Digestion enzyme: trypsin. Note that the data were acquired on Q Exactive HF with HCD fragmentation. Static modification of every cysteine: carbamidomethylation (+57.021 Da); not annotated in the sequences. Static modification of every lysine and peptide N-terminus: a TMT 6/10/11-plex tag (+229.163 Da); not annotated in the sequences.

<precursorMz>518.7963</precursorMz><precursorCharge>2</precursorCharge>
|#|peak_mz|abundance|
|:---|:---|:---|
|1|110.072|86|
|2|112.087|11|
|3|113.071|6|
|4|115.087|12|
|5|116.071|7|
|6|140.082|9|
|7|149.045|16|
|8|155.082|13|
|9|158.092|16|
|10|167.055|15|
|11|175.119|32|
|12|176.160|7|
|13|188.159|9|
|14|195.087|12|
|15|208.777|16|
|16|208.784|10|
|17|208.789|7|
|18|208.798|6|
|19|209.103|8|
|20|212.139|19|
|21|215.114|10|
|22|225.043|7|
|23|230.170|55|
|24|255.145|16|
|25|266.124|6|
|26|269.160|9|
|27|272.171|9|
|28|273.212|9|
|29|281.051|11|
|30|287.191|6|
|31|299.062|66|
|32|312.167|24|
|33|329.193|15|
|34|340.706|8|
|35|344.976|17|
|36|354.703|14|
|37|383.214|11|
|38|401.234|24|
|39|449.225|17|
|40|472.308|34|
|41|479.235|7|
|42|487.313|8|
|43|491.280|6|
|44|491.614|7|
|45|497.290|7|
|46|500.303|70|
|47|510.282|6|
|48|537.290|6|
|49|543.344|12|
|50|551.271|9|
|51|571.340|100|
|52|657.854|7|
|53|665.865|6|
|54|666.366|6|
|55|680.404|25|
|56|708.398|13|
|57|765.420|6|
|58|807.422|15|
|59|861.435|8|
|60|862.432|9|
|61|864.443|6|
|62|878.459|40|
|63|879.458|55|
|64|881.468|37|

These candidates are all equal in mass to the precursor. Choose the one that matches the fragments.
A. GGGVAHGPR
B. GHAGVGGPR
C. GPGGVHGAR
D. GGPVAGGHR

Selected: A, GGGVAHGPR.

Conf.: almost certain
Fragment ions: 175.119 (y1), 272.171 (y2), 329.193 (y3), 537.290 (y5), 287.191 (b1), 401.234 (b3), 500.303 (b4), 571.340 (b5), 708.398 (b6), 354.703 (b6++), 765.420 (b7), 383.214 (b7++), 158.092 (y1-NH3), 255.145 (y2-NH3), 312.167 (y3-NH3), 449.225 (y4-NH3), 472.308 (a4), 543.344 (a5), 680.404 (a6), 510.282 (precursor-NH3++), 155.082 (internal-GP), 195.087 (internal-HG), 209.103 (internal-AH), 266.124 (internal-AHG), 110.072 (immonium H), 112.087 (immonium R-NH3), 230.170 (whole tag)